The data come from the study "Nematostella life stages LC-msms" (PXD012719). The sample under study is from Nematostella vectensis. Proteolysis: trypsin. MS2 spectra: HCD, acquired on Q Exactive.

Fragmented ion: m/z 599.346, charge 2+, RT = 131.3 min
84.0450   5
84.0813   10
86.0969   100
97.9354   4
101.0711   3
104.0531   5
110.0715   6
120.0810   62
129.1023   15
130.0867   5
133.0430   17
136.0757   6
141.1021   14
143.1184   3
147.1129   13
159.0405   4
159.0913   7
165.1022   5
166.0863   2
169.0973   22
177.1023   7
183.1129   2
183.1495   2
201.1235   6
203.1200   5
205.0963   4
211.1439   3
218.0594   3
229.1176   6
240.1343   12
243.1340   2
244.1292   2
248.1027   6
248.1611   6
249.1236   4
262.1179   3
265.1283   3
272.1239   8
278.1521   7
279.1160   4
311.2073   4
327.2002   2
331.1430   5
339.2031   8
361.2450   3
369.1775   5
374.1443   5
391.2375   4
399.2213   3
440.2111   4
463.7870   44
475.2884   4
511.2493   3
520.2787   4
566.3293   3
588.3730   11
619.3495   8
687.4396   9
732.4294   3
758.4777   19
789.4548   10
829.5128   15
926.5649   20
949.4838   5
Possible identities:
#1 [Carbamyl]-DLPAAVLNLTK	85%
Formula: C53H92N14O17
Calculated monoisotopic mass: 1196.6765 Da
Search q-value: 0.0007
Observed mass: 1196.677 Da
Order not fixed by the main ion series: none
What each peak is:
mz,ion
147.1129,y(1)
248.1611,y(2)
361.2450,y(3)
475.2884,y(4)
588.3730,y(5)
687.4396,y(6)
758.4777,y(7)
829.5128,y(8)
926.5649,y(9)
463.7870,y(9)++
159.0405,b(1)
272.1239,b(2)
369.1775,b(3)
440.2111,b(4)
511.2493,b(5)
129.1023,y(1)-H2O
130.0867,y(1)-NH3
244.1292,a(2)
141.1021,internal PA-CO
169.0973,internal PA
183.1495,internal LP-CO
211.1439,internal LP
240.1343,internal PAA
327.2002,internal VLN
339.2031,internal PAAV
566.3293,internal PAAVLN
84.0813,immonium K-NH3
86.0969,immonium L/I